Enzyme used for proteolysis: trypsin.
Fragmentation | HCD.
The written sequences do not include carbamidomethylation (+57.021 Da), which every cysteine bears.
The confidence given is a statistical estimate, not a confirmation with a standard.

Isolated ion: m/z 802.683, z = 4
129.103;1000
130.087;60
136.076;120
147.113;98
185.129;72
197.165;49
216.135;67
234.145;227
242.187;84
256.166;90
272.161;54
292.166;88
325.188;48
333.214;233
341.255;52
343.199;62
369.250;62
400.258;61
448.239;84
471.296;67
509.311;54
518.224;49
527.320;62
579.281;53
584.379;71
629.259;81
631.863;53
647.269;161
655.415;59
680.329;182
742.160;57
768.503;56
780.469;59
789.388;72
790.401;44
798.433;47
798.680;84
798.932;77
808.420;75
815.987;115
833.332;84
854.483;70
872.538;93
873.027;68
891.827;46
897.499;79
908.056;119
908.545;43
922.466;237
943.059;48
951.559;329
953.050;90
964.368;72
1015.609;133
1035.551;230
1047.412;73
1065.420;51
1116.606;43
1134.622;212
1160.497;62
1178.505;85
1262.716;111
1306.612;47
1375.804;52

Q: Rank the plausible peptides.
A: [-17.0265]-QDYKEGEMTLKSALALAIKVLNKTMDVSK
ID confidence: 99%

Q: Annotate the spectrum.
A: 147.11 y1 | 234.15 y2 | 333.21 y3 | 448.24 y4 | 579.28 y5 | 680.33 y6 | 808.42 y7 | 922.47 y8 | 1035.55 y9 | 1134.62 y10 | 1262.72 y11 | 631.86 y11(2+) | 1375.80 y12 | 780.47 y14(2+) | 815.99 y15(2+) | 951.56 y18(2+) | 1015.61 y19(2+) | 854.48 y24(3+) | 897.50 y25(3+) | 518.22 b4 | 647.27 b5 | 833.33 b7 | 964.37 b8 | 1065.42 b9 | 1178.51 b10 | 1306.61 b11 | 789.39 b14(2+) | 129.10 y1-18 | 130.09 y1-17 | 216.14 y2-18 | 1116.61 y10-18 | 629.26 b5-18 | 1047.41 b9-18 | 1160.50 b10-18 | 798.43 precursor-17(4+) | 185.13 internal AL | 242.19 internal LK | 256.17 internal ALA | 272.16 internal SAL | 292.17 internal YK | 341.26 internal IKV | 343.20 internal SALA | 369.25 internal ALAL | 400.26 internal LKSA | 136.08 Imm-Y | 798.68 precursor-17(4+)+i | 798.93 precursor-17(4+)+2i

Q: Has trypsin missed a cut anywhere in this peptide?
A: Count: 4. Location: after K4, K11, K19 and K23.

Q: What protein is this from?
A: Proteasome subunit alpha type-4 (PSMA4, P25789), residues 177 to 205.